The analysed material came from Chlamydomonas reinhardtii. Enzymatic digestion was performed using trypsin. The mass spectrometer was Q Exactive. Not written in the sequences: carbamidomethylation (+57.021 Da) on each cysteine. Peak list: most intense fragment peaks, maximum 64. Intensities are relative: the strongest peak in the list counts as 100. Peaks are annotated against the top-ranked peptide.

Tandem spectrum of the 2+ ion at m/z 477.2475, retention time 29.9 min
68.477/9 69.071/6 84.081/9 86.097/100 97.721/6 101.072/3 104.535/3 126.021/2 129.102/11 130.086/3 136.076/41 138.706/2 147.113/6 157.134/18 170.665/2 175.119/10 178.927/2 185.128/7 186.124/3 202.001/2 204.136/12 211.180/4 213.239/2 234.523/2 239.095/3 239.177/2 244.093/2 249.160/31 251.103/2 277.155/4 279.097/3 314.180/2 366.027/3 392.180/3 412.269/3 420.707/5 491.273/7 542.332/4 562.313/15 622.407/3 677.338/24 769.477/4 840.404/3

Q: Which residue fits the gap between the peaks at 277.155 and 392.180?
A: Taking the difference yields 115.025, in agreement with aspartate (D), residue mass 115.027.

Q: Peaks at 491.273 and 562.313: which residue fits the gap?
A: The residue matching the gap of 71.040 is alanine (A), residue mass 71.037.

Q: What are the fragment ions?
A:
- 175.119: y1 +R
- 491.273: y4 +GMK
- 562.313: y5 +A
- 677.338: y6 +D
- 840.404: y7 +Y
- 420.707: y7^2
- 277.155: b2 +IY
- 392.180: b3 +D
- 249.160: a2
- 244.093: internal DAG
- 251.103: internal YD-CO
- 279.097: internal YD
- 84.081: K-NH3 immonium
- 86.097: L/I immonium
- 136.076: Y immonium

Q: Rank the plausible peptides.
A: IYDAGMKR [98%]

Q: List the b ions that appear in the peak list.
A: b2 and b3.

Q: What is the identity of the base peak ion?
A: The signal at m/z 86.097 corresponds to L/I immonium, namely the immonium ion of leucine or isoleucine.

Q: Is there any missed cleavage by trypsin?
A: Number missed: 1, directly after K7.